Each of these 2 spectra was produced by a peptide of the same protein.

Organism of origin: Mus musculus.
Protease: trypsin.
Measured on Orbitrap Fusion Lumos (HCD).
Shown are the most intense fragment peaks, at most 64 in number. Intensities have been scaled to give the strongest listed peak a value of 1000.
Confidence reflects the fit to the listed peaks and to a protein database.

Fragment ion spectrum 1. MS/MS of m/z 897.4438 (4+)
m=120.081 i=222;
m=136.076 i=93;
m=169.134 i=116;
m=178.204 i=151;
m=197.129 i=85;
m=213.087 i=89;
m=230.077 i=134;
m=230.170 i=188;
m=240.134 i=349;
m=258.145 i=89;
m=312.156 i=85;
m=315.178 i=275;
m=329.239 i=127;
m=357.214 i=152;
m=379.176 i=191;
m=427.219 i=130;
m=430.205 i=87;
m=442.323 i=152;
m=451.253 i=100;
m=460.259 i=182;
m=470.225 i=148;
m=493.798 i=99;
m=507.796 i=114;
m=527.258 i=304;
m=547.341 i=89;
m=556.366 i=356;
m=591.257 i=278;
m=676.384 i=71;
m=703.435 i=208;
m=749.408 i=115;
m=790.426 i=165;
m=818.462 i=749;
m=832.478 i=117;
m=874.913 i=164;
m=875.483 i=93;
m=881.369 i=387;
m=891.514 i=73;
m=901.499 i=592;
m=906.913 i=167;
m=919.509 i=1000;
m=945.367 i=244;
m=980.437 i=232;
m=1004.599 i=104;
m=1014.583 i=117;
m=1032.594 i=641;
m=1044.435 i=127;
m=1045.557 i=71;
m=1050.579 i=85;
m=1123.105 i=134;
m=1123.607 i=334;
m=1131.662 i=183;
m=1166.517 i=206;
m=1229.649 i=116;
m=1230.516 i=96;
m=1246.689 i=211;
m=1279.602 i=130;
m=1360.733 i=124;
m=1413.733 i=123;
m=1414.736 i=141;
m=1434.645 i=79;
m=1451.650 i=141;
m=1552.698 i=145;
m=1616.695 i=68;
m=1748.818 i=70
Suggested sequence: (tmt)-VLNFDTLVDNISVDPVTGDLWVGC(cam)HPN(deam)GM(ox)R
Est. probability: 98%
Fragment matches: b6 at 919.509; b5 at 818.462; b7 at 1032.594; b6-H2O at 901.499; y8-CH4SO at 881.369; b3 at 556.366; int. VTG-H2O at 240.134; y5-CH4SO at 527.258; y5 at 591.257; y3-CH4SO at 315.178; y8 at 945.367; y9-CH4SO at 980.437; Imm-F at 120.081; b9 at 1246.689; b4 at 703.435; y10-CH4SO at 1166.517; y3 at 379.176; cleaved tag at 230.170; b8 at 1131.662; y16 2+ at 906.913; y16-CH4SO 2+ at 874.913; b2 at 442.323; int. PVTGD at 470.225; y14-CH4SO at 1552.698; y13-CH4SO at 1451.650; int. DN at 230.077; y11-CH4SO at 1279.602; y9 at 1044.435; b1 at 329.239; b10 at 1360.733; b7-H2O at 1014.583; int. PV-CO at 169.134; a7 at 1004.599; y10 at 1230.516; int. VTG at 258.145; int. DP at 213.087; y4-CH4SO at 430.205; int. VDP at 312.156; int. PV at 197.129; a6 at 891.514; y16-CH4SO at 1748.818; y14 at 1616.695

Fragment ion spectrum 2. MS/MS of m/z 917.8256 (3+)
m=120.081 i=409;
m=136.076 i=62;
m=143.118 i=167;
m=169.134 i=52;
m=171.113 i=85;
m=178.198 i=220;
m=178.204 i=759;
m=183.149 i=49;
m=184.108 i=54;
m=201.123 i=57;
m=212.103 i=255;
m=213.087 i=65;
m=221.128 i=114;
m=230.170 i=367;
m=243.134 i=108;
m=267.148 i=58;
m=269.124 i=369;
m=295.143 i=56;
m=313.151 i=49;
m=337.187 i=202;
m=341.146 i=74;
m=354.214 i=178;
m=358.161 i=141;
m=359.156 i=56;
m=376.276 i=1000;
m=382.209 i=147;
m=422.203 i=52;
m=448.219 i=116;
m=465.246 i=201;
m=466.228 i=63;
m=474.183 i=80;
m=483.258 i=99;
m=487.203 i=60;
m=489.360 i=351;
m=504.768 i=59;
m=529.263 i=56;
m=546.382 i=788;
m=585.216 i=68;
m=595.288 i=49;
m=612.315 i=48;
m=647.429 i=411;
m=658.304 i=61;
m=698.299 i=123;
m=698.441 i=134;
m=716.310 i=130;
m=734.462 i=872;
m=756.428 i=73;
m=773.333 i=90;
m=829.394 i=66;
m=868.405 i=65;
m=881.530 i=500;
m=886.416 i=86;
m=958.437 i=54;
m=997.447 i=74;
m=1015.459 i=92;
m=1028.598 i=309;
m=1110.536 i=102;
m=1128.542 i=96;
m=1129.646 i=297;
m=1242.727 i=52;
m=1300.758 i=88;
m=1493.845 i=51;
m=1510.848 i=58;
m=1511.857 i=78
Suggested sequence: GIETGAEDLEILPNGLTFFSTGLK(tmt)
Est. probability: 99%
Fragment matches: y1 at 376.276; y5 at 734.462; y3 at 546.382; y6 at 881.530; y4 at 647.429; Imm-F at 120.081; int. PNG at 269.124; cleaved tag at 230.170; y2 at 489.360; y7 at 1028.598; y8 at 1129.646; int. PN at 212.103; a2 at 143.118; int. LPNG at 382.209; int. EDL at 358.161; int. IE at 243.134; b11-H2O at 1110.536; int. PNGLT at 483.258; b11 at 1128.542; b10 at 1015.459; b8 at 773.333; b9 at 886.416; b2 at 171.113; y12 iso1 at 1511.857; b10-H2O at 997.447; b9-H2O at 868.405; b7 at 658.304; int. EDLE at 487.203; int. FF-CO at 267.148; y12 at 1510.848; int. ETGA at 359.156; b6 at 529.263; int. FF at 295.143; int. PN-CO at 184.108; y9 at 1242.727

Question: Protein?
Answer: Serum paraoxonase/arylesterase 1 (Pon1, P52430).

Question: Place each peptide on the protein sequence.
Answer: GIETGAEDLEILPNGLTFFSTGLK (47-70), VLNFDTLVDNISVDPVTGDLWVGCHPNGMR (261-290).

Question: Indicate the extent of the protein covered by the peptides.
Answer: Covered residues: 54/355 (15%).